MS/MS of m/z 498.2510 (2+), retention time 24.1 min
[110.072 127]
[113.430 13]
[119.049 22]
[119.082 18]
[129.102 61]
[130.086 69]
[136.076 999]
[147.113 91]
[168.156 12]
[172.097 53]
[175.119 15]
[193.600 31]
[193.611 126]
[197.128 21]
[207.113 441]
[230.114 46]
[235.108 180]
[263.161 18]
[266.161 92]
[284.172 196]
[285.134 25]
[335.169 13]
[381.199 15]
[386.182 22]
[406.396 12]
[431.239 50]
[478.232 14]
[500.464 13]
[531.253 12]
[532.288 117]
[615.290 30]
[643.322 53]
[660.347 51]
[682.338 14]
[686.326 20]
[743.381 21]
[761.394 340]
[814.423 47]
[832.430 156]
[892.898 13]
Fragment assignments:
mz,ion
147.113,y1
284.172,y2
431.239,y3
532.288,y4
660.347,y5
761.394,y6
381.199,y6²⁺
832.430,y7
235.108,b2
129.102,y1-H2O
130.086,y1-NH3
266.161,y2-H2O
643.322,y5-NH3
743.381,y6-H2O
814.423,y7-H2O
207.113,a2
230.114,internal TQ
285.134,internal FH
386.182,internal TFH
478.232,internal TQTF
110.072,Imm-H
136.076,Imm-Y
Candidates:
#1 YATQTFHK [99%]
Modified residues: none; Theoretical neutral mass: 994.4872 Da; Share of listed intensity explained: 88%; Bonds covered: 7 of 7; Protein: Plasma kallikrein (KLKB1, P03952); Protein's organism: Homo sapiens

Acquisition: The analysed material came from Homo sapiens. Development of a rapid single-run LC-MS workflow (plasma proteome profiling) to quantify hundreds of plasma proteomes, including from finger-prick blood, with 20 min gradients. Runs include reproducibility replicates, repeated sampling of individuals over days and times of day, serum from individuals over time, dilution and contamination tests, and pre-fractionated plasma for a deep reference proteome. Sample conditions: extract: depleted plasma, basic reversed-phase peptide fraction; fraction: 4. The spectra were recorded with HCD fragmentation.